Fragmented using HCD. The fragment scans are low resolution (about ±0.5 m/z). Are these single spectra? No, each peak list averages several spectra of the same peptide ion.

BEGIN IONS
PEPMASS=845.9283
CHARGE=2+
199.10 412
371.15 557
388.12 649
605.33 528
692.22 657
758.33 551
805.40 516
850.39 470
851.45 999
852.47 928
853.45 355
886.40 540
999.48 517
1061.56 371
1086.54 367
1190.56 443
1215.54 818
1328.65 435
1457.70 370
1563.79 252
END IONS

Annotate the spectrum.
605.33 y5; 692.22 y6 +S; 805.40 y7 +L; 1061.56 y9 +QQ; 1190.56 y10 +E; 388.12 b4; 758.33 b7 +LEQ; 886.40 b8 +Q; 999.48 b9 +L; 1086.54 b10 +S; 1215.54 b11 +E; 1328.65 b12 +I; 1457.70 b13 +E; 371.15 b4-17

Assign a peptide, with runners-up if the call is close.
KGSDLEQQLSEIESK
Confidence: firm, 99%

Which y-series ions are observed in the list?
y5, y6, y7, y9 and y10.

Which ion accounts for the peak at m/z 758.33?
Ion b7 is the peak at m/z 758.33: the first 7 residues (KGSDLEQ), charge 1+.

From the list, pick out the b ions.
b4, b7, b8, b9, b10, b11, b12 and b13.